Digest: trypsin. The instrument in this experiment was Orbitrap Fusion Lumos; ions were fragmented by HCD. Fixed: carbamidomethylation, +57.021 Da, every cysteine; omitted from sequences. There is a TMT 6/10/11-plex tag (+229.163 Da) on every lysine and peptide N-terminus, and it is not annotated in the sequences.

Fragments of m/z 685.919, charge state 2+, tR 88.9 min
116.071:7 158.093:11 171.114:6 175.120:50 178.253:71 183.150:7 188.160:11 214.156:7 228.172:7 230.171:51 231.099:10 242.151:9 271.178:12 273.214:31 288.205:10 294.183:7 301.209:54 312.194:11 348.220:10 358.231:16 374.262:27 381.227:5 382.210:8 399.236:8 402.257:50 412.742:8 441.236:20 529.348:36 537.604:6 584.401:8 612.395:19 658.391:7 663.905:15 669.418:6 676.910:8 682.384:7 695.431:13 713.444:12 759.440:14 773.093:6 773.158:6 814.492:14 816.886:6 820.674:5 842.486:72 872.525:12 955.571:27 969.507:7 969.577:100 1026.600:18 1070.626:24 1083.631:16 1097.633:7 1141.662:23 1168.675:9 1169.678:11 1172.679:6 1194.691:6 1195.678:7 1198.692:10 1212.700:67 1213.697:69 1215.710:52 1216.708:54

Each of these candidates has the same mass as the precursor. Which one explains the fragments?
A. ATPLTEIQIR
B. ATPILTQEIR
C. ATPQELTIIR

A, sequence ATPLTEIQIR. Matched ions (b and y): 15 for A, 10 for B and 8 for C.

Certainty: 99%
Marked peaks: y1-NH3+ = 158.093, y1+ = 175.120, int(IQ-CO) = 214.156, intact tag = 230.171, int(TE) = 231.099, int(IQ) = 242.151, y2-NH3+ = 271.178, a1+ = 273.214, y2+ = 288.205, int(TPL-H2O) = 294.183, b1+ = 301.209, int(TPL) = 312.194, a2+ = 374.262, y3-NH3+ = 399.236, b2+ = 402.257, int(PLTE) = 441.236, y4+ = 529.348, a4+ = 584.401, b4+ = 612.395, y5+ = 658.391, parent-H2O++ = 676.910, int(PLTEIQ) = 682.384, b5-H2O+ = 695.431, b5+ = 713.444, y6+ = 759.440, a6+ = 814.492, b6+ = 842.486, y7+ = 872.525, b7+ = 955.571, y8+ = 969.577, y9+ = 1070.626, b8+ = 1083.631